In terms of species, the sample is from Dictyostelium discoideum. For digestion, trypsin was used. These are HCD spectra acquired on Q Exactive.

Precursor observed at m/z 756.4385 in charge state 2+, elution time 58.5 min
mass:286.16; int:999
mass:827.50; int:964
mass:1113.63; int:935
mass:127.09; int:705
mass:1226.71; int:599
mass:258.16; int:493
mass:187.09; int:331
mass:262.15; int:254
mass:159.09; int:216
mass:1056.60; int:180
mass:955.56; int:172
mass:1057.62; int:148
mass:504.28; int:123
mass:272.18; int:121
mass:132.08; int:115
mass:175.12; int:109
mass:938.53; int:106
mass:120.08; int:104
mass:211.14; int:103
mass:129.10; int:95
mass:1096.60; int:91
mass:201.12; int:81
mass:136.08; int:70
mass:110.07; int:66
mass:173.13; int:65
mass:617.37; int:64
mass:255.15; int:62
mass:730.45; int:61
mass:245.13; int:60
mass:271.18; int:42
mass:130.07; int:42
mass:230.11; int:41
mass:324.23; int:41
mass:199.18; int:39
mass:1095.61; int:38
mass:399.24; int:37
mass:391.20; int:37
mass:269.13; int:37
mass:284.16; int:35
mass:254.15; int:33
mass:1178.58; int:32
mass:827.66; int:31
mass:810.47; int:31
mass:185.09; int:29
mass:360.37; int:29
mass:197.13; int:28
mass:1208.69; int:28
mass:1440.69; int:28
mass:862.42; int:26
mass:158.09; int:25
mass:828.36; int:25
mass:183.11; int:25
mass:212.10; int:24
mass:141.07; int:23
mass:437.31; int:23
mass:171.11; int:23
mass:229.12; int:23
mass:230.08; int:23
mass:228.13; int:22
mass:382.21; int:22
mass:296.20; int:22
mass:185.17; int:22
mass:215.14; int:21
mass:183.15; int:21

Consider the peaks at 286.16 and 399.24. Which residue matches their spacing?
The distance between the peaks is 113.08, which fits the residue mass of leucine or isoleucine (L/I), 113.08.

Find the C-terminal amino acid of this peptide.
Residue: arginine (R).

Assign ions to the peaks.
y1+ = 175.12 | y2+ = 262.15 | y3+ = 391.20 | y4+ = 504.28 | y5+ = 617.37 | y6+ = 730.45 | y7+ = 827.50 | y8+ = 955.56 | y9+ = 1056.60 | y10+ = 1113.63 | y11+ = 1226.71 | b2+ = 286.16 | b3+ = 399.24 | y1-NH3+ = 158.09 | y2-NH3+ = 245.13 | y7-NH3+ = 810.47 | y8-NH3+ = 938.53 | y10-NH3+ = 1096.60 | a2+ = 258.16 | int. IG = 171.11 | int. PL-CO = 183.15 | int. PL = 211.14 | int. TQ-H2O = 212.10 | int. TQ = 230.11 | int. PLI = 324.23 | int. PLIL = 437.31 | W immonium = 159.09

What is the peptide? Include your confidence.
VWIGTQPLILESR (confident, 99%)